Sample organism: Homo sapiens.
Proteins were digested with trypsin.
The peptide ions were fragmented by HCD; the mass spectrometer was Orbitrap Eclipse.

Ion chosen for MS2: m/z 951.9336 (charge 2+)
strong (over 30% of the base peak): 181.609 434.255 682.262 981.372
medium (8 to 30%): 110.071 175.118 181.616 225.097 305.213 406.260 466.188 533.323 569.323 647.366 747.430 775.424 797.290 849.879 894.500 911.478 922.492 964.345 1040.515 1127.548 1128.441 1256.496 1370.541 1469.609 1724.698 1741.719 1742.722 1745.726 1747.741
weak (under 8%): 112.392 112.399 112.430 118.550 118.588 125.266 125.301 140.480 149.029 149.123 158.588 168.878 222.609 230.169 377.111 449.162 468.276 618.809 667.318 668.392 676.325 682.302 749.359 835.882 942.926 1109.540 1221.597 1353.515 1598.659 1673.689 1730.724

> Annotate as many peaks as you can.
{"682.26": "y5", "981.37": "y8", "434.26": "b1", "775.42": "b4", "1469.61": "y12", "1128.44": "y9", "922.49": "b5", "175.12": "y1", "466.19": "y3", "305.21": "cleaved tag", "1370.54": "y11", "406.26": "a1", "964.35": "y8-NH3", "647.37": "b3", "533.32": "b2", "1256.50": "y10", "797.29": "y6", "894.50": "a5", "747.43": "a4", "942.93": "p-H2O++", "449.16": "y3-NH3", "1353.52": "y11-NH3", "1221.60": "b8", "377.11": "int(SEC(cam))"}

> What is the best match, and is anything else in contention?
  (tmtpro)-EVNQFPSDSEC(cam)MR [0.99]

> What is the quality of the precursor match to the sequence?
With a calculated m/z of 951.9359, the error comes to -2.4 ppm.